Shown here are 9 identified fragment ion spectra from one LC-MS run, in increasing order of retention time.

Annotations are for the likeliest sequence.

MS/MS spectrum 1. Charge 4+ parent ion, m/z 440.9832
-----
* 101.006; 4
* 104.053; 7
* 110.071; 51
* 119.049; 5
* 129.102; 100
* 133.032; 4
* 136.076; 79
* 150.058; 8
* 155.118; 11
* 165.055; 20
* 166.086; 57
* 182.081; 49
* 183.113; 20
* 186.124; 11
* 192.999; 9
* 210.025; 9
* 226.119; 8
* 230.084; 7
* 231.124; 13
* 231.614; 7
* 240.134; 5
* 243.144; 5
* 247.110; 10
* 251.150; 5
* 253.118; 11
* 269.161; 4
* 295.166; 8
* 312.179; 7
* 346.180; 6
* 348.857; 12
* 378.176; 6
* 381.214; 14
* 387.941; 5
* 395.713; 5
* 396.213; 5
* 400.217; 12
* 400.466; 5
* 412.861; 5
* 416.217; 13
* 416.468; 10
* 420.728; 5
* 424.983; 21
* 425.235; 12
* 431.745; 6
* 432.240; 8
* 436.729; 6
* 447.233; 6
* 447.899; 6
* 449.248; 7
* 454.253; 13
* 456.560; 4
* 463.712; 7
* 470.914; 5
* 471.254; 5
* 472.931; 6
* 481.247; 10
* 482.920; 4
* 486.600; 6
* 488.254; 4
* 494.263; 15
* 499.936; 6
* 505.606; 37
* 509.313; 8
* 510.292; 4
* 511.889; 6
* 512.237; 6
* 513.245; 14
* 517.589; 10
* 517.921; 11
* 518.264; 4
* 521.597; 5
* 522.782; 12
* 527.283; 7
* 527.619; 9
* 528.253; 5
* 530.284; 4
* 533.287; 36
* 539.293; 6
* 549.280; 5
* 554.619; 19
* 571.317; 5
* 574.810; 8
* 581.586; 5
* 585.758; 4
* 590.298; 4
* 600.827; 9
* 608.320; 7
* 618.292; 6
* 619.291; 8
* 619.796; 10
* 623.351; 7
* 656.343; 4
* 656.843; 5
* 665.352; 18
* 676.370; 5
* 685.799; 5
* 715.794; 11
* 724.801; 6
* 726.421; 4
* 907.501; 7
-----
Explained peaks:
* 182.081 = y1
* 253.118 = y2
* 381.214 = y3
* 623.351 = y5
* 312.179 = y5++
* 907.501 = y9
* 454.253 = y9++
* 522.782 = y10++
* 348.857 = y10+++
* 600.827 = y12++
* 665.352 = y13++
* 486.600 = y14+++
* 505.606 = y15+++
* 554.619 = y16+++
* 416.217 = y16++++
* 247.110 = b2
* 618.292 = b6
* 513.245 = b11++
* 527.283 = b16+++
* 656.343 = y13-H2O++
* 183.113 = b2-CH4SO
* 240.134 = b3-CH4SO
* 590.298 = a6
* 424.983 = precursor-CH4SO++++
* 436.729 = precursor-NH3++++
* 104.053 = imm(M)
* 110.071 = imm(H)
* 136.076 = imm(Y)
* 416.468 = y16++++ isotope
* 425.235 = precursor-CH4SO++++ isotope
* 527.619 = b16+++ isotope
* 656.843 = y13-H2O++ isotope
Plausible peptides:
* VM[Oxidation]GKEGVHGGGLNKKAY (99%)
Mass error: -0.1 ppm
Explained intensity: 44%

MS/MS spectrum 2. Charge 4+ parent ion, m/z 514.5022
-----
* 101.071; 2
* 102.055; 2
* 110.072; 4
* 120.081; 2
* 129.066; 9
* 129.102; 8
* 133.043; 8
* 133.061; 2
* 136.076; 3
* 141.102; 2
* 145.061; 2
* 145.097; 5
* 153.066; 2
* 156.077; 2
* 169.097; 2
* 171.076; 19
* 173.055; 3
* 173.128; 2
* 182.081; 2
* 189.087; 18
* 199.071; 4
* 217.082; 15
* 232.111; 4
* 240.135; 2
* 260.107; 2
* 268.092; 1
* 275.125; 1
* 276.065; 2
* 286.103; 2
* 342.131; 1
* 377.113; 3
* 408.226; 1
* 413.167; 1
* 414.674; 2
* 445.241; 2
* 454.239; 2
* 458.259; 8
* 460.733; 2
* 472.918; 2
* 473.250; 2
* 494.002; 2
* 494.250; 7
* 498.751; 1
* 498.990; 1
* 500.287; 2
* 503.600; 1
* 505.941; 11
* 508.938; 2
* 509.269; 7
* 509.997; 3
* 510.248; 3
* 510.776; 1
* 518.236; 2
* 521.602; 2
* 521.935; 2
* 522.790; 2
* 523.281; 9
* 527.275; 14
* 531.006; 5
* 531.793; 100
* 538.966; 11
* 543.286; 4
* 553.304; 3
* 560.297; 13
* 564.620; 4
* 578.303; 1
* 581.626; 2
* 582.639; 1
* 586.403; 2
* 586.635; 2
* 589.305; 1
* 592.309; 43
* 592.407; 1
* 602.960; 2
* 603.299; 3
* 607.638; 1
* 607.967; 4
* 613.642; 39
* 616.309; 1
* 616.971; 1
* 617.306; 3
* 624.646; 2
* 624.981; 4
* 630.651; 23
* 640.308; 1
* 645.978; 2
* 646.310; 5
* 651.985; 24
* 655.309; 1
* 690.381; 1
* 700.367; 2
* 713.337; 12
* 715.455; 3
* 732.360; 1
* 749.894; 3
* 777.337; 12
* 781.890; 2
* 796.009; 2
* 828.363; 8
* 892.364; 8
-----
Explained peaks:
* 531.793 = y9++
* 589.305 = y10++
* 445.241 = y11+++
* 494.250 = y12+++
* 527.275 = y13+++
* 560.297 = y14+++
* 613.642 = y15+++
* 651.985 = y16+++
* 217.082 = b2
* 377.113 = b3
* 522.790 = y9-H2O++
* 523.281 = y9-NH3++
* 732.360 = y12-NH3++
* 781.890 = y13-NH3++
* 199.071 = b2-H2O
* 189.087 = a2
* 509.997 = precursor-H2O++++
* 510.248 = precursor-NH3++++
* 232.111 = internal C[Carbamidomethyl]V-CO
* 260.107 = internal C[Carbamidomethyl]V
* 276.065 = internal DC[Carbamidomethyl]
* 518.236 = internal VM[Oxidation]RD
* 120.081 = imm(F)
* 133.043 = imm(C(cam))
Plausible peptides:
* TDC[Carbamidomethyl]VVM[Oxidation]RDPNTKRSRGF (95%)
Mass error: +0.5 ppm
Explained intensity: 47%

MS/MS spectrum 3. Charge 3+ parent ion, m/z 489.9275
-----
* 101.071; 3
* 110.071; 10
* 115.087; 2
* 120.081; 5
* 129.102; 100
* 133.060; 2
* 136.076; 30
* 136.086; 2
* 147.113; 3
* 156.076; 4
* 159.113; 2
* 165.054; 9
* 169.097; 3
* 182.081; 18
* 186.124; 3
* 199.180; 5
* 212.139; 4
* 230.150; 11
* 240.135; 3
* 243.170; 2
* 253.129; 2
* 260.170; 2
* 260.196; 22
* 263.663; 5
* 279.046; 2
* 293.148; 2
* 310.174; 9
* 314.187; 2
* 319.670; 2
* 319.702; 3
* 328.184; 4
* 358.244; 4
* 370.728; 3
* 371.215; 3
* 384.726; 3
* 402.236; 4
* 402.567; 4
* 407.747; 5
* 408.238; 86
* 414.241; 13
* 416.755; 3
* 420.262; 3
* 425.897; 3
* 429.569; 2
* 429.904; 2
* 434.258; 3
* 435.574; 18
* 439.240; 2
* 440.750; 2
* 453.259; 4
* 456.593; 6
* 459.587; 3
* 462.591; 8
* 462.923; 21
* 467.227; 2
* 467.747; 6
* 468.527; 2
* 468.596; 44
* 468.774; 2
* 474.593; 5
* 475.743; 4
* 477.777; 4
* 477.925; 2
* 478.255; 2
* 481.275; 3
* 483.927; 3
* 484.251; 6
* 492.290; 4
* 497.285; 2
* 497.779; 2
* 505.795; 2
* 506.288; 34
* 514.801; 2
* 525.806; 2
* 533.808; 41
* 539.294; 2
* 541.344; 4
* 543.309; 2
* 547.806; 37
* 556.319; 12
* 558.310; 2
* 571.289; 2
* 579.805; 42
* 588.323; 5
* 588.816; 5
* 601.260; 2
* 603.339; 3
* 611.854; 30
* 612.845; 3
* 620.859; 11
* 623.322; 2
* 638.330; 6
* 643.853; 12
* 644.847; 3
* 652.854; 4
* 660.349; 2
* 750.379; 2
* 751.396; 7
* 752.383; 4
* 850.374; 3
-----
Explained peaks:
* 182.081 = y1
* 310.174 = y2
* 601.260 = y5
* 263.663 = b4++
* 328.184 = b5++
* 384.726 = b6++
* 434.258 = b7++
* 477.777 = b8++
* 506.288 = b9++
* 579.805 = b10++
* 643.853 = b11++
* 293.148 = y2-NH3
* 120.081 = b2-NH3++
* 638.330 = b5-NH3
* 319.670 = b5-NH3++
* 468.774 = b8-H2O++
* 497.285 = b9-H2O++
* 497.779 = b9-NH3++
* 571.289 = b10-NH3++
* 468.596 = precursor-CH4SO+++
* 483.927 = precursor-H2O+++
* 484.251 = precursor-NH3+++
* 136.076 = imm(Y)
Plausible peptides:
* RVNREIVSGM[Oxidation]KY (95%)
Mass error: -3.9 ppm
Explained intensity: 28%

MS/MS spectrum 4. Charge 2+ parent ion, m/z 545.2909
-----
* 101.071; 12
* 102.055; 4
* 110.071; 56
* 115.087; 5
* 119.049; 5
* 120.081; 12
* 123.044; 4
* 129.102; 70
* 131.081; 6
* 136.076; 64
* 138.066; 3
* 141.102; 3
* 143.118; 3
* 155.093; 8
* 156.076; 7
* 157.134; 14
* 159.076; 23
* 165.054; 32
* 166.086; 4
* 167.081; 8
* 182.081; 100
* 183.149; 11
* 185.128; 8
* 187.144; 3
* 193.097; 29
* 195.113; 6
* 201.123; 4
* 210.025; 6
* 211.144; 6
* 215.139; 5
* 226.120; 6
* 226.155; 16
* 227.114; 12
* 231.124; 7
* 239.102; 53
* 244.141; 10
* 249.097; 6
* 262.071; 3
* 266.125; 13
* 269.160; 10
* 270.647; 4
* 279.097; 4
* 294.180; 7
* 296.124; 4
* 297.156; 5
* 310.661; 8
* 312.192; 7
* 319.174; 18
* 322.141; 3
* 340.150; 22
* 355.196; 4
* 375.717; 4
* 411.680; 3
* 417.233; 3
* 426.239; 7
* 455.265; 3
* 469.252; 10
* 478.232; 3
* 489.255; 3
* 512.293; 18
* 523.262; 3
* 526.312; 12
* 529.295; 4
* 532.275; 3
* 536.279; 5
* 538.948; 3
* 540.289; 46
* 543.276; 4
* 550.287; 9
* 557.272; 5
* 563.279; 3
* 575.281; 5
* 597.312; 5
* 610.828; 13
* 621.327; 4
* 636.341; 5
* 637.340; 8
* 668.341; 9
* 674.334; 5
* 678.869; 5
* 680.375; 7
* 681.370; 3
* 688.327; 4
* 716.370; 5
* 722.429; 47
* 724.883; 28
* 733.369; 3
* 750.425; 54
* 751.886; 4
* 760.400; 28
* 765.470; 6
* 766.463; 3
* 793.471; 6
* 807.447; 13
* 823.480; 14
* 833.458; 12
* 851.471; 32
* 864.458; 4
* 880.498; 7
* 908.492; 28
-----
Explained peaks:
* 182.081 = y1
* 239.102 = y2
* 340.150 = y3
* 550.287 = y5
* 621.327 = y6
* 244.141 = b2
* 469.252 = b4
* 540.289 = b5
* 270.647 = b5++
* 637.340 = b6
* 319.174 = b6++
* 750.425 = b7
* 375.717 = b7++
* 851.471 = b8
* 426.239 = b8++
* 908.492 = b9
* 322.141 = y3-H2O
* 532.275 = y5-H2O
* 227.114 = b2-NH3
* 523.262 = b5-NH3
* 310.661 = b6-NH3++
* 833.458 = b8-H2O
* 417.233 = b8-H2O++
* 512.293 = a5
* 722.429 = a7
* 823.480 = a8
* 880.498 = a9
* 536.279 = precursor-H2O++
* 131.081 = internal TG-CO
* 159.076 = internal TG
* 183.149 = internal PI-CO
* 187.144 = internal IT-CO
* 211.144 = internal PI
* 215.139 = internal IT
* 226.120 = internal PQ
* 294.180 = internal PIT-H2O
* 297.156 = internal PQA
* 312.192 = internal PIT
* 101.071 = imm(Q)
* 136.076 = imm(Y)
Plausible peptides:
* SRPQAPITGY (90%)
Mass error: +5.3 ppm
Explained intensity: 56%

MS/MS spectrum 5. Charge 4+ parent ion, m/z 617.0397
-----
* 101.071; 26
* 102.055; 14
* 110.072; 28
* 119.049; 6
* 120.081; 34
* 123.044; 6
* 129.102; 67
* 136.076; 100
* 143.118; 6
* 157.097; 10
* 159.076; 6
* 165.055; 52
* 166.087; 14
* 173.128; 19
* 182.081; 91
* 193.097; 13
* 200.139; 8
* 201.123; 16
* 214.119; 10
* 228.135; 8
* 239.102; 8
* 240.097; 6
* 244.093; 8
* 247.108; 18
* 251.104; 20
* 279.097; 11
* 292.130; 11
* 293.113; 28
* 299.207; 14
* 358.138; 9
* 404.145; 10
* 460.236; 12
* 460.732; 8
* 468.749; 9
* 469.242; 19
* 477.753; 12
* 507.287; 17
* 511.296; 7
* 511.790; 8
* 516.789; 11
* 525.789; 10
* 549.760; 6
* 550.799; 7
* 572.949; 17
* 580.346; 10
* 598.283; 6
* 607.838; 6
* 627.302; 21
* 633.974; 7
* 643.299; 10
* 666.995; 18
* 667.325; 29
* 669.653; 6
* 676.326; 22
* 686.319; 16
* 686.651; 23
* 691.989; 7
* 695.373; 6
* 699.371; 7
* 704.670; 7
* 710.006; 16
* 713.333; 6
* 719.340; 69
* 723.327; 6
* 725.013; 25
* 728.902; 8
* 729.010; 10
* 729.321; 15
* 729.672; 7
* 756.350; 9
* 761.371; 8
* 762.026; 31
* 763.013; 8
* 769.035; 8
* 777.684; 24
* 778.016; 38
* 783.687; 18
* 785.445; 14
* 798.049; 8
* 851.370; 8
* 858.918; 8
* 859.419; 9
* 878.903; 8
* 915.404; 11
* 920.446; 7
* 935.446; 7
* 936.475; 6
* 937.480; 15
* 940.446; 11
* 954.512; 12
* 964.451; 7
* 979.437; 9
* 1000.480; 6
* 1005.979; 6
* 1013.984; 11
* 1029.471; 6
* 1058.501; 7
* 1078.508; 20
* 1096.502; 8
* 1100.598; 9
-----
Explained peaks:
* 182.081 = y1
* 157.097 = b2
* 214.119 = b3
* 699.371 = b7
* 1058.501 = b10
* 598.283 = b11++
* 858.918 = b15++
* 572.949 = b15+++
* 940.446 = b16++
* 627.302 = b16+++
* 1013.984 = b17++
* 676.326 = b17+++
* 1078.508 = b18++
* 719.340 = b18+++
* 762.026 = b19+++
* 292.130 = y2-H2O
* 293.113 = y2-NH3
* 129.102 = a2
* 228.135 = internal GGI
* 299.207 = internal GIK
* 101.071 = imm(Q)
* 102.055 = imm(E)
* 110.072 = imm(H)
* 120.081 = imm(F)
* 136.076 = imm(Y)
* 859.419 = b15++ isotope
Plausible peptides:
* VGGIKEDTEEHHLRDYFEQY (99%)
Mass error: +0.1 ppm
Explained intensity: 44%

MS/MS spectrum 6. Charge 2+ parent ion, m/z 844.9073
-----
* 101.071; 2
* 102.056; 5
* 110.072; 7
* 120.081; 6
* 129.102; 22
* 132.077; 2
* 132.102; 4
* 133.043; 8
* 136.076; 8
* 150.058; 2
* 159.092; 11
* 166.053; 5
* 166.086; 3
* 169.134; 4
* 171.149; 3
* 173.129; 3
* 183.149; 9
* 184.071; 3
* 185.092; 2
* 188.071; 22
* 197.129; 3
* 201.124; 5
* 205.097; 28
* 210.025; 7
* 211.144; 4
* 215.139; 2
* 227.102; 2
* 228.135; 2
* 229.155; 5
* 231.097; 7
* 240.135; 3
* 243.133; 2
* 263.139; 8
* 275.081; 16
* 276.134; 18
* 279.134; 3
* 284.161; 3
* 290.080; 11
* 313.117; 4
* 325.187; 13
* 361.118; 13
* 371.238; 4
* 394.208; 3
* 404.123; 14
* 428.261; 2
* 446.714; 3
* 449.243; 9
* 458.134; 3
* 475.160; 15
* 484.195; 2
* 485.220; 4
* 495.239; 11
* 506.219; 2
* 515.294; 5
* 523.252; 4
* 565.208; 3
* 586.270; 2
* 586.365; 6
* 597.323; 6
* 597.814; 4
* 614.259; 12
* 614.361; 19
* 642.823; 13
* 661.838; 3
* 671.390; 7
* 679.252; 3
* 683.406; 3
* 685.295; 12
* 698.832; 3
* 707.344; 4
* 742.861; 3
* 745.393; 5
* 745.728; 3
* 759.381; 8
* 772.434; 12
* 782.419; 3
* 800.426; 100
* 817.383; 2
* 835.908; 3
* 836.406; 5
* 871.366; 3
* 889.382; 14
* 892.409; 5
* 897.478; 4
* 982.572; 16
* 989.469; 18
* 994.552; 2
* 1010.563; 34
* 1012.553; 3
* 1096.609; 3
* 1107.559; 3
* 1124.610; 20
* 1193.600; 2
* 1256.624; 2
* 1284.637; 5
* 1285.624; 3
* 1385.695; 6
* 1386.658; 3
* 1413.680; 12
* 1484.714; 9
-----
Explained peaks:
* 205.097 = y1
* 276.134 = y2
* 565.208 = y4
* 679.252 = y5
* 889.382 = y7
* 371.238 = b3
* 428.261 = b4
* 515.294 = b5
* 614.361 = b6
* 671.390 = b7
* 800.426 = b8
* 897.478 = b9
* 449.243 = b9++
* 1010.563 = b10
* 1124.610 = b11
* 1284.637 = b12
* 642.823 = b12++
* 1413.680 = b13
* 707.344 = b13++
* 1484.714 = b14
* 742.861 = b14++
* 782.419 = b8-H2O
* 698.832 = b13-NH3++
* 586.365 = a6
* 772.434 = a8
* 982.572 = a10
* 1096.609 = a11
* 835.908 = precursor-H2O++
* 183.149 = internal PI-CO
* 197.129 = internal TL-H2O
* 211.144 = internal PI
* 215.139 = internal TL
* 227.102 = internal EP
* 228.135 = internal IN
* 275.081 = internal NC[Carbamidomethyl]
* 290.080 = internal C[Carbamidomethyl]E
* 325.187 = internal PIN
* 361.118 = internal C[Carbamidomethyl]EA
* 404.123 = internal NC[Carbamidomethyl]E
* 475.160 = internal NC[Carbamidomethyl]EA
* 485.220 = internal PINC[Carbamidomethyl]
* 614.259 = internal PINC[Carbamidomethyl]E
* 685.295 = internal PINC[Carbamidomethyl]EA
* 102.056 = imm(E)
* 133.043 = imm(C(cam))
* 159.092 = imm(W)
* 836.406 = precursor-H2O++ isotope
Plausible peptides:
* RTLGSVGEPINC[Carbamidomethyl]EAW (99%)
Mass error: +0.7 ppm
Explained intensity: 67%

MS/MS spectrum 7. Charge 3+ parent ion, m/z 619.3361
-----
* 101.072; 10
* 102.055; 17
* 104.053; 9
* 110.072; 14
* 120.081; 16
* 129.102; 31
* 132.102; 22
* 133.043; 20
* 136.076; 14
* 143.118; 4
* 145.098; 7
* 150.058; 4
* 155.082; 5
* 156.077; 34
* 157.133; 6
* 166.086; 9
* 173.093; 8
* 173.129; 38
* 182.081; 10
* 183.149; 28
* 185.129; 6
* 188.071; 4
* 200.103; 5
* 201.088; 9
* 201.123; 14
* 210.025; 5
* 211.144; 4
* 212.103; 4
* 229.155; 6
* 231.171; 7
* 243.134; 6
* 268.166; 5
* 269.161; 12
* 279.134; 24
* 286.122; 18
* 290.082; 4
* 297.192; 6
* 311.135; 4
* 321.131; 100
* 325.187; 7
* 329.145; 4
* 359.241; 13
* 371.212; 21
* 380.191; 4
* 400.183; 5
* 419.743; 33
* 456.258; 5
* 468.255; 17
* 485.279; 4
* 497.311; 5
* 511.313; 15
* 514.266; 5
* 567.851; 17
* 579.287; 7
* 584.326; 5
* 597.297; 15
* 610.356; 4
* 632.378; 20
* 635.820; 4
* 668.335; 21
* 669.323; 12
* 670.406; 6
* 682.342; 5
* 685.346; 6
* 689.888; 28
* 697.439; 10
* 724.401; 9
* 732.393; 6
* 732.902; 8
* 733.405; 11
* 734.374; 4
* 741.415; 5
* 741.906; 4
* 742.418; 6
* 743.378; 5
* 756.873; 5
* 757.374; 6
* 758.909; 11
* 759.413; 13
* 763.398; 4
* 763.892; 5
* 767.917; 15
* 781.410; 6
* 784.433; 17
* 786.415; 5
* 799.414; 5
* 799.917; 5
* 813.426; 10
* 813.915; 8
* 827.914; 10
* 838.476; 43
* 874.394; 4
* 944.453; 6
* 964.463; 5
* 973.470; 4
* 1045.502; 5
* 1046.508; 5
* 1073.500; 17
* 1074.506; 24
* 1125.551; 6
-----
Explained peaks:
* 132.102 = y1
* 231.171 = y2
* 456.258 = b4
* 697.439 = b6
* 511.313 = b10++
* 567.851 = b11++
* 632.378 = b12++
* 689.888 = b13++
* 733.405 = b14++
* 813.426 = b15++
* 724.401 = b14-H2O++
* 102.055 = imm(E)
* 133.043 = imm(C(cam))
Plausible peptides:
* ARVEKIPGGIIEDSC[Carbamidomethyl]VL (90%)
Mass error: -0.5 ppm
Explained intensity: 17%

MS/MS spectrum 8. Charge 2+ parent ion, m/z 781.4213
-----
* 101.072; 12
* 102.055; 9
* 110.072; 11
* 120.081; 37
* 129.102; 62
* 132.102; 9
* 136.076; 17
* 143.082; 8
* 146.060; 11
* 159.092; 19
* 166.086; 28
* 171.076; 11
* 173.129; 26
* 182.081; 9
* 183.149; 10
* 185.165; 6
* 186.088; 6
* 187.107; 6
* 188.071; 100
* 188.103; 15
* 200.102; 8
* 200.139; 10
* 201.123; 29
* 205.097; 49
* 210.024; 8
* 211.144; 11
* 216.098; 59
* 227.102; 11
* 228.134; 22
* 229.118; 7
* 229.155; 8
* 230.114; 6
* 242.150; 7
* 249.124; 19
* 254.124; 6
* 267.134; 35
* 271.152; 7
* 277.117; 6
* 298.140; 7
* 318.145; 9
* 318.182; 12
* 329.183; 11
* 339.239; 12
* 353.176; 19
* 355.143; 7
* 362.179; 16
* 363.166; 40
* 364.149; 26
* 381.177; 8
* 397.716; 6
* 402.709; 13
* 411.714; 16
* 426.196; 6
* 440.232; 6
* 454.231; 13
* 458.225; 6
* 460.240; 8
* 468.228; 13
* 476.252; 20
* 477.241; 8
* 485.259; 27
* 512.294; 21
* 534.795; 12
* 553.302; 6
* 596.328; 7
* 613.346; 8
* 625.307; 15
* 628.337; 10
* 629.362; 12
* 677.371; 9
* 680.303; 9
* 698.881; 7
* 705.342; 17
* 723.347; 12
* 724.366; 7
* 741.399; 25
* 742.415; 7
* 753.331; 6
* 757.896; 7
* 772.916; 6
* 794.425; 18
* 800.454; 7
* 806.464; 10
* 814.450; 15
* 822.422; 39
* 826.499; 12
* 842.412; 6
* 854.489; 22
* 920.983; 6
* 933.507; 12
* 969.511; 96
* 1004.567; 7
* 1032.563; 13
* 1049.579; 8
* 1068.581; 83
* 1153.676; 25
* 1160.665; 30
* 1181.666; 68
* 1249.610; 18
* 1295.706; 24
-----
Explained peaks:
* 166.086 = y1
* 267.134 = y2
* 381.177 = y3
* 271.152 = b2
* 512.294 = b4
* 613.346 = b5
* 741.399 = b6
* 854.489 = b7
* 969.511 = b8
* 485.259 = b8++
* 1068.581 = b9
* 534.795 = b9++
* 1181.666 = b10
* 1295.706 = b11
* 698.881 = b12++
* 249.124 = y2-H2O
* 363.166 = y3-H2O
* 364.149 = y3-NH3
* 476.252 = y4-H2O
* 254.124 = b2-NH3
* 1153.676 = a10
* 329.183 = internal INT
* 458.225 = internal TQID
* 101.072 = imm(Q)
* 120.081 = imm(F)
Plausible peptides:
* NRIQTQIDVINTF (99%)
Mass error: +1.3 ppm
Explained intensity: 38%

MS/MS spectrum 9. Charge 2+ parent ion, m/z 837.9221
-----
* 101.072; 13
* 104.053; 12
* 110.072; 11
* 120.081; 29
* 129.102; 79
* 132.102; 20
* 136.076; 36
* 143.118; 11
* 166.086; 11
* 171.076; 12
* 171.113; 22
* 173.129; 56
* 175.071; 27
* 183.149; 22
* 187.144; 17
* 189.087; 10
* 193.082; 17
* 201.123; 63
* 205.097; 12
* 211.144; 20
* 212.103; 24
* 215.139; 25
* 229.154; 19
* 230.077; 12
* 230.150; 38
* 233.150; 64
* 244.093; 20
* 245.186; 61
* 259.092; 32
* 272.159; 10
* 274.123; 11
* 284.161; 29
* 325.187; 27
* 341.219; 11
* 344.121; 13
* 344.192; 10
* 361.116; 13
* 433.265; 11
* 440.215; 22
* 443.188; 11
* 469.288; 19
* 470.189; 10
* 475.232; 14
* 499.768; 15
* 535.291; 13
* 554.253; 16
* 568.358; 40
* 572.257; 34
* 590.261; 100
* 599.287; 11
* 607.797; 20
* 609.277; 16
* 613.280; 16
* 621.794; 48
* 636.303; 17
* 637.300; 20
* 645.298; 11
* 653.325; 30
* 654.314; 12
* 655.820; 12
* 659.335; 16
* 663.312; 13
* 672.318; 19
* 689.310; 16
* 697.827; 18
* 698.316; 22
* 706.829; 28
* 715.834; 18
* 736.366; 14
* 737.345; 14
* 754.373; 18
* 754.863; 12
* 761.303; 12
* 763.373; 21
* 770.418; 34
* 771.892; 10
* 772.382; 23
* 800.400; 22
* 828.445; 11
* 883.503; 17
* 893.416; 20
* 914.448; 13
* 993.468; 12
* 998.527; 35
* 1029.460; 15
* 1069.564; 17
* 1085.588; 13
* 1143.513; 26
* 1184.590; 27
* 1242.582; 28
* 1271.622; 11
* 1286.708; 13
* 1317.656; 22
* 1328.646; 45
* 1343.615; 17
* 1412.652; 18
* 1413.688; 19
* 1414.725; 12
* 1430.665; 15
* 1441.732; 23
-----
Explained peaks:
* 132.102 = y1
* 245.186 = y2
* 433.265 = y4
* 1085.588 = y10
* 230.150 = b2
* 344.192 = b3
* 475.232 = b4
* 590.261 = b5
* 800.400 = b7
* 914.448 = b8
* 1029.460 = b9
* 1143.513 = b10
* 572.257 = b10++
* 1242.582 = b11
* 621.794 = b11++
* 1343.615 = b12
* 672.318 = b12++
* 1430.665 = b13
* 715.834 = b13++
* 772.382 = b14++
* 613.280 = b11-NH3++
* 663.312 = b12-H2O++
* 1412.652 = b13-H2O
* 706.829 = b13-H2O++
* 763.373 = b14-H2O++
* 325.187 = internal PLN
* 344.121 = internal NDN
* 361.116 = internal NMD
* 440.215 = internal DPLN
* 443.188 = internal NDNV
* 653.325 = internal PLNDNV
* 104.053 = imm(M)
Plausible peptides:
* TKNMDPLNDNVTSLL (99%)
Mass error: +0.1 ppm
Explained intensity: 35%

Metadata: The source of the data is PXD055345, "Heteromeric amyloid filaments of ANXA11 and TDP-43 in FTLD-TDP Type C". The sample under study is from Homo sapiens. Sample details: material: prefrontal cortex, sarkosyl-insoluble filament extract; clinical group: FTLD-TDP type C; extract: sarkosyl-insoluble, chymotrypsin digest; fraction: 3. Protease: chymotrypsin. Data were collected with HCD fragmentation on Q Exactive Plus.